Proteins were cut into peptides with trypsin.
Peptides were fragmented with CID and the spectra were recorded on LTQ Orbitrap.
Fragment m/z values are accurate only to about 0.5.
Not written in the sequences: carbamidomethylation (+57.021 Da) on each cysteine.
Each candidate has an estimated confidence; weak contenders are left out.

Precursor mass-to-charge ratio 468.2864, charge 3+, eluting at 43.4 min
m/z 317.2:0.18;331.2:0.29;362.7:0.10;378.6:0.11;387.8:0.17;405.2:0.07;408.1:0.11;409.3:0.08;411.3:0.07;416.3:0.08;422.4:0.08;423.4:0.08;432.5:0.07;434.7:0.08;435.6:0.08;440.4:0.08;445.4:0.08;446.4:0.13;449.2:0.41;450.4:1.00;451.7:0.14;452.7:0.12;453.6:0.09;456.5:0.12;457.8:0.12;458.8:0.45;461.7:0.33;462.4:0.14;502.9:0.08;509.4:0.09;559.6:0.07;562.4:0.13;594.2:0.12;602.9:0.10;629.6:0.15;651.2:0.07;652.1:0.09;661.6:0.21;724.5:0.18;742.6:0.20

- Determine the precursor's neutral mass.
  Multiplying (m/z − 1.00728) by 3 gives a neutral mass of 1401.837 Da.

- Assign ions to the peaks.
  317.2 (y3); 387.8 (b7++); 416.3 (b8++); 449.2 (b4); 462.4 (parent-H2O+++); 562.4 (b5); 602.9 (y12++); 661.6 (b6); 742.6 (y8)

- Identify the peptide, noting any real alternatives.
  TPIHIVIGTPGIGK
Conf.: 0.99

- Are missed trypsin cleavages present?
  None were missed.

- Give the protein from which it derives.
  Retrotransposon hot spot (RHS) protein, putative (3B10.190, Q584M7), residues 315 to 328; it is shared, with other genes numbering 1.